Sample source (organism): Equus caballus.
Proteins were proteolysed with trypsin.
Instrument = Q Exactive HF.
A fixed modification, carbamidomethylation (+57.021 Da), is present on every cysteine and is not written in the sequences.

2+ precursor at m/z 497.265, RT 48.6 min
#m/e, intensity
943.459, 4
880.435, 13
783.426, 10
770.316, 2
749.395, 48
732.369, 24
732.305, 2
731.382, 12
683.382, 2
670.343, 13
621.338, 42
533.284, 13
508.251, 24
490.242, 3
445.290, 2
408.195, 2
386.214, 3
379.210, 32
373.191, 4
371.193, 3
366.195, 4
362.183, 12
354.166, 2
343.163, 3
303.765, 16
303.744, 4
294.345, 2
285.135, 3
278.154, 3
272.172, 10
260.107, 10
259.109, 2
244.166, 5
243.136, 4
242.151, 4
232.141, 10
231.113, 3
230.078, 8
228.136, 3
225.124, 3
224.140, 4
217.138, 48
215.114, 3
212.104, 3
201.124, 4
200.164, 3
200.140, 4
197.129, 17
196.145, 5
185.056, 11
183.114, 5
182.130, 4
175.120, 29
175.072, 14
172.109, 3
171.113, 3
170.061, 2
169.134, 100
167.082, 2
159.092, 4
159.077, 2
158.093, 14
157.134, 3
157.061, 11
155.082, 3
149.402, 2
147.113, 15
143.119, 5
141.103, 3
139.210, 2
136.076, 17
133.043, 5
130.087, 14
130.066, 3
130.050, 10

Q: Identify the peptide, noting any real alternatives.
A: LMQLEFGR
Reliability: 0.99

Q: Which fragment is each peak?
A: {"y1-NH3": 158.09, "y1": 175.12, "y2-NH3": 215.11, "a2": 217.14, "internal LE-H2O": 225.12, "y2": 232.14, "internal QL": 242.15, "internal LE": 243.14, "internal MQ": 260.11, "y3-NH3": 362.18, "y6-H2O++": 366.20, "internal QLE": 371.19, "b3": 373.19, "y3": 379.21, "y4-H2O": 490.24, "y4": 508.25, "y5": 621.34, "y6-H2O": 731.38, "y6-NH3": 732.37, "y6": 749.40, "y7": 880.44}
Looks chimeric with: DSDNLCLHFNPR, charge 3, m/z 496.56; its peaks: y2 272.17, y3 386.21, y4 533.28, y5 670.34, y6 783.43, y7 943.46